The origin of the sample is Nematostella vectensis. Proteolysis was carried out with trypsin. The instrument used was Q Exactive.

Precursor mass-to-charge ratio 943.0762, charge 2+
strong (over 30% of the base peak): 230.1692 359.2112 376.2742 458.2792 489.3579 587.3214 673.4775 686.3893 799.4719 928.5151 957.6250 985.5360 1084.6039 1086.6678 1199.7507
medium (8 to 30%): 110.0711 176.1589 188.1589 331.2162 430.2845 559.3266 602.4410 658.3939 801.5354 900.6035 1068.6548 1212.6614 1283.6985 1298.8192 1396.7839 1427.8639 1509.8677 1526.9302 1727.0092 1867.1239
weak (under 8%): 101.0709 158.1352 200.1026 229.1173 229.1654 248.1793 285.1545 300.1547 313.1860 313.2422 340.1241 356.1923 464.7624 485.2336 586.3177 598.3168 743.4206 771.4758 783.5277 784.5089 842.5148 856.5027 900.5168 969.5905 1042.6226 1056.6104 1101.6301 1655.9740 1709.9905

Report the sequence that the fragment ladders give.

From precursor m/z 943.0762 and charge 2+, the neutral mass comes to 1884.138 Da.

y series, read from the C-terminus, starting from water plus a proton (19.018):
y1 376.2742: +357.2564 = K(+229.16)
y2 489.3579: +113.0837 = L/I
y3 602.4410: +113.0831 = L/I
y4 673.4775: +71.0365 = A
y5 801.5354: +128.0579 = Q
y6 900.6035: +99.0681 = V
y7 957.6250: +57.0215 = G
y8 1086.6678: +129.0428 = E
y9 1199.7507: +113.0829 = L/I
y10 1298.8192: +99.0685 = V
y11 1427.8639: +129.0447 = E
y12 1526.9302: +99.0663 = V
Last y ion to whole peptide (MH+): 358.21 = E with the terminal +229.16

b ladder from the N-terminus, baseline proton = 1.007:
b1 359.2112: +358.2039 = E with the terminal +229.16
b2 458.2792: +99.0680 = V
b3 587.3214: +129.0422 = E
b4 686.3893: +99.0679 = V
b5 799.4719: +113.0826 = L/I
b6 928.5151: +129.0432 = E
b7 985.5360: +57.0209 = G
b8 1084.6039: +99.0679 = V
b9 1212.6614: +128.0575 = Q
b10 1283.6985: +71.0371 = A
b11 1396.7839: +113.0854 = L/I
b12 1509.8677: +113.0838 = L/I
MH+ - H2O - last b ion: 357.27 = K(+229.16)

Match: (tmt)-EVEVIEGVQALLK(tmt), calculated mass 1884.134 Da. Caveat: nothing in these steps tells L from I.

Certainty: confident, 99%
Marked peaks: 101.0709 Q immonium; 200.1026 internal QA; 229.1173 internal VE; 230.1692 intact tag; 285.1545 internal GVQ; 300.1547 internal IEG; 313.1860 internal QAL; 331.2162 a(1); 356.1923 internal GVQA; 359.2112 b(1); 376.2742 y(1); 430.2845 a(2); 458.2792 b(2); 489.3579 y(2); 559.3266 a(3); 587.3214 b(3); 602.4410 y(3); 658.3939 a(4); 673.4775 y(4); 686.3893 b(4); 771.4758 a(5); 784.5089 y(5)-NH3; 799.4719 b(5); 801.5354 y(5); 900.5168 a(6); 900.6035 y(6); 928.5151 b(6); 957.6250 y(7); 985.5360 b(7); 1056.6104 a(8); 1068.6548 y(8)-H2O; 1084.6039 b(8); 1086.6678 y(8); 1199.7507 y(9); 1212.6614 b(9); 1283.6985 b(10); 1298.8192 y(10); 1396.7839 b(11); 1427.8639 y(11); 1509.8677 b(12); 1526.9302 y(12)